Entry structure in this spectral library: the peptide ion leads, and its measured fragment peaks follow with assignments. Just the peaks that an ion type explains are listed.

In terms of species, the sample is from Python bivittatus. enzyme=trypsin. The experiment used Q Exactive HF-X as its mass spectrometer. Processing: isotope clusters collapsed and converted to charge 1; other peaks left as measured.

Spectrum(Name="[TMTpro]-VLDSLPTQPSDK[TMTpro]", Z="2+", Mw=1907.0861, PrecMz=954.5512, mz=[305.214,309.156,327.166,376.288,404.283,451.320,517.367,566.347,632.394,653.379,701.416,719.426,732.420,750.432,804.516,814.500,832.510,861.464,878.491,979.540,1030.612,1058.580,1059.568,1076.592,1130.674,1140.656,1158.670,1189.675,1276.709,1391.733,1457.786,1504.820,1908.092], ab=[23,3,4,17,46,50,16,9,44,3,9,44,3,100,17,19,62,9,8,5,7,4,4,76,4,6,18,6,11,5,5,7,72], ion=["cleaved tag","internal PTQ-H2O","internal PTQ","a1","b1","y1","b2","y2","b3","y3","b4-H2O","b4","y4-H2O","y4","a5","b5-H2O","b5","y5-NH3","y5","y6","b7","y7-H2O","y7-NH3","y7","a8","b8-H2O","b8","y8","y9","y10","b11","y11","p"])
Confidence: 99%